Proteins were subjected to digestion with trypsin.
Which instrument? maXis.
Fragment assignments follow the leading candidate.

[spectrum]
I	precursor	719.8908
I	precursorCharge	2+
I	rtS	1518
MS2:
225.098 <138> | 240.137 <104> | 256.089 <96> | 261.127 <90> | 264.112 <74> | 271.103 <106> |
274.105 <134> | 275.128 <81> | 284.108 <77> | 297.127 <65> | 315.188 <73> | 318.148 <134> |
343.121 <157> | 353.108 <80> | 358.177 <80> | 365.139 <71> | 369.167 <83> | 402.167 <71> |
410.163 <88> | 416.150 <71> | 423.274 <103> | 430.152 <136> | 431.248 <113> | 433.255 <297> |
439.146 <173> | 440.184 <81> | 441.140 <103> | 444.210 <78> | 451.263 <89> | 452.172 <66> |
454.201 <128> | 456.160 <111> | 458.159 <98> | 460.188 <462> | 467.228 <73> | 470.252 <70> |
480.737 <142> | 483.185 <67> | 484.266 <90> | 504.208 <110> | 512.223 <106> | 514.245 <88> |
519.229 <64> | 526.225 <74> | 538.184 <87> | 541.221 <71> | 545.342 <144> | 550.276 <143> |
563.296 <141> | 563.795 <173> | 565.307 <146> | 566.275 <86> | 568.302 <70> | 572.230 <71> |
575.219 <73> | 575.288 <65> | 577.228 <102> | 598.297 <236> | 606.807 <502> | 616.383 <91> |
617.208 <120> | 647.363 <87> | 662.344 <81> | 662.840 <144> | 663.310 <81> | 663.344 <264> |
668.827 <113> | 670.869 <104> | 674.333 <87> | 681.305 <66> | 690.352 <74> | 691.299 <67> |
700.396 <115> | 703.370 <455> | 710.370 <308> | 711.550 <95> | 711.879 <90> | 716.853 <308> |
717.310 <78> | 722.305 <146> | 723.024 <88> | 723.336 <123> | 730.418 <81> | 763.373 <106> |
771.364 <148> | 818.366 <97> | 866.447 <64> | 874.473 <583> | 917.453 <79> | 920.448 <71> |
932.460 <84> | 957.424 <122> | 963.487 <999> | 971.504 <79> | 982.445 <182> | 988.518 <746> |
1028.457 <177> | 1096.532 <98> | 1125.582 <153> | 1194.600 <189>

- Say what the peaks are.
  y5 (545.342); y6 (616.383); y7 (730.418); y9 (874.473); y10 (988.518); y11 (1125.582); y11 2+ (563.296); y12 2+ (606.807); y13 2+ (663.344); b4 (451.263); b5 (565.307); y10-NH3 (971.504); y12-H2O (1194.600); y12-NH3 2+ (598.297); b4-H2O (433.255); a4 (423.274); y11 2+ 13C (563.795)

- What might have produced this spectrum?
  LLSHNGSNAIGSLR
Probability: 99%
Further peaks fit a co-eluting peptide: GESSNPYGGGLGTGGK [z=2] - b3 (274.105); b6 (572.230); y9 (703.370); y11 (963.487)